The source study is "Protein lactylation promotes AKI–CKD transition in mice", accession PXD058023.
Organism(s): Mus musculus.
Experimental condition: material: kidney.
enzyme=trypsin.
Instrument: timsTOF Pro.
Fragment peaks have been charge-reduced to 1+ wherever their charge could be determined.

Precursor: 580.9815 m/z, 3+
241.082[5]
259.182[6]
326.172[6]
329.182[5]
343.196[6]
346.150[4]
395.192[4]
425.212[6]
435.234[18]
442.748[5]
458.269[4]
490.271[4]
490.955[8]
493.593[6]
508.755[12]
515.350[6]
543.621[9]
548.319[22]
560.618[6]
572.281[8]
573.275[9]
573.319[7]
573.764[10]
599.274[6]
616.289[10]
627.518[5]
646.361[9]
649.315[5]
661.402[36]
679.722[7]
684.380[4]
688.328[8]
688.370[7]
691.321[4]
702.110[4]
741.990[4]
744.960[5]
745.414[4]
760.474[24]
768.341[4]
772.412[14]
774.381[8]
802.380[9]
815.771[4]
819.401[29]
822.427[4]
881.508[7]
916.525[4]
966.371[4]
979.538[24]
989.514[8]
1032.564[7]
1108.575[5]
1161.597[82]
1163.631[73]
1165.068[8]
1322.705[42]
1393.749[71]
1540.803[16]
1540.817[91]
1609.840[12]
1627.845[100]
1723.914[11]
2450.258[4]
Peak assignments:
y5 646.361
y6 +V 745.414
y8 +PH 979.538
y8^2 490.271
y9 +E 1108.575
y10 +K(+86.04) 1322.705
y11 +A 1393.749
y12 +F 1540.817
y13 +S 1627.845
y11-H2O^2 688.370
y13-H2O 1609.840
int QIT 343.196
Best match: ISFAK(+86.04)EPHVEQITR
Assignment confidence: very likely
Other candidates: -
Modified residues: hydroxyisobutyrylation on K5; Elemental formula: C78H125N21O24; Calculated monoisotopic mass: 1739.9206 Da; Matched intensity: 39%; Bonds covered: 8 of 13; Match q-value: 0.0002; Source protein: Peroxynitrite isomerase THAP4 (Thap4, Q6P3Z3); Location: 520-533; Order not fixed by the main ion series: P7-H8, E10-R14